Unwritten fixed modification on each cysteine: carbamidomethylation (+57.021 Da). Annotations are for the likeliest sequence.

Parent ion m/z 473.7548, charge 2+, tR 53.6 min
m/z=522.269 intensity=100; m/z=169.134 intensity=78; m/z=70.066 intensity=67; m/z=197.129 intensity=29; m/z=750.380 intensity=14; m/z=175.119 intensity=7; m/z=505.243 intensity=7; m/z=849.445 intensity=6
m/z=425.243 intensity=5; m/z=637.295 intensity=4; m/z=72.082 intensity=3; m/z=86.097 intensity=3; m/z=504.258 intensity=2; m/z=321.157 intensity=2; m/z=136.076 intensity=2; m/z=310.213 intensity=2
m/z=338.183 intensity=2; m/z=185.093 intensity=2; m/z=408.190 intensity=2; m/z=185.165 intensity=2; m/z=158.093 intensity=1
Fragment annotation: 175.119 [y1], 338.183 [y2], 522.269 [y4], 637.295 [y5], 750.380 [y6], 849.445 [y7], 197.129 [b2], 310.213 [b3], 425.243 [b4], 158.093 [y1-17], 321.157 [y2-17], 408.190 [y3-17], 504.258 [y4-18], 505.243 [y4-17], 169.134 [a2], 185.093 [PS internal], 70.066 [imm(P)], 72.082 [imm(V)], 86.097 [imm(L/I)], 136.076 [imm(Y)]
Candidate: PVLDPSYR, 99%
Mods: none; Precursor error: +3.2 ppm; Matched intensity: 100%; Cleavages seen: 6 of 7; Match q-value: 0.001; Source protein: Cyclic di-AMP receptor B (darB, O31698); Residues: 49-56; Species: Bacillus subtilis; Peptide ends: one end was not made by the enzyme; Stretches of unproven order: P5-S6

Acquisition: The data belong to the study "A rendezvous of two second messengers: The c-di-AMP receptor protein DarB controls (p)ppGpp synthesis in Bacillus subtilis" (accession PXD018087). Sampled organism(s): Bacillus subtilis subsp. subtilis str. 168. Protease for the digest: trypsin. Fragmentation = HCD.